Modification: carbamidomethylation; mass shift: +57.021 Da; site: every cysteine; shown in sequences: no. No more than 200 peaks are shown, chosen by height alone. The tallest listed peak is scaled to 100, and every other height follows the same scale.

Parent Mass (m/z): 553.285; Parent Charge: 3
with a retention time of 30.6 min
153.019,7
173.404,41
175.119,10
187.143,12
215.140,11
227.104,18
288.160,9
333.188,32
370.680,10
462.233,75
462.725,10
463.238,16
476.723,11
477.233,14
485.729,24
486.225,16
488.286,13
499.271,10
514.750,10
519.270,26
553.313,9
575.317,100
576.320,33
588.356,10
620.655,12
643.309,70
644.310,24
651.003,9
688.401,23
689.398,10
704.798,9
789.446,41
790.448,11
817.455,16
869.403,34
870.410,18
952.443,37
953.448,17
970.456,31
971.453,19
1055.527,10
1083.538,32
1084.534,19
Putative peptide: LRDEQ(+0.98)PETLLEASR
Probability correct: 95%
Protein: Spermatogenesis-associated protein 20-like TRX domain-containing protein (FEAC_24480, A0A0D8FU97)
Residues: 151-164
Species: Ferrimicrobium acidiphilum
Observed mass: 1656.833 Da
Order not shown by the fragments: L1-Q5, A12-S13
Ions assigned: 175.119 = y1 | 333.188 = y3 | 462.233 = y4 | 575.317 = y5 | 288.160 = y5^2 | 688.401 = y6 | 789.446 = y7 | 643.309 = b5 | 370.680 = b6^2 | 869.403 = b7 | 970.456 = b8 | 485.729 = b8^2 | 1083.538 = b9 | 499.271 = y9-18^2 | 952.443 = b8-18 | 476.723 = b8-18^2 | 187.143 = TL-28 internal | 215.140 = TL internal | 227.104 = Q(+0.98)P internal | 463.238 = y4 iso1 | 576.320 = y5 iso1 | 644.310 = b5 iso1 | 790.448 = y7 iso1 | 870.410 = b7 iso1 | 953.448 = b8-18 iso1 | 971.453 = b8 iso1 | 1084.534 = b9 iso1

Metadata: The sample comes from Ferrimicrobium acidiphilum DSM 19497. Conditions of this sample: strain: DSM 19497; material: cells. Digestion was done with trypsin. Recorded with HCD fragmentation (instrument: Orbitrap Fusion).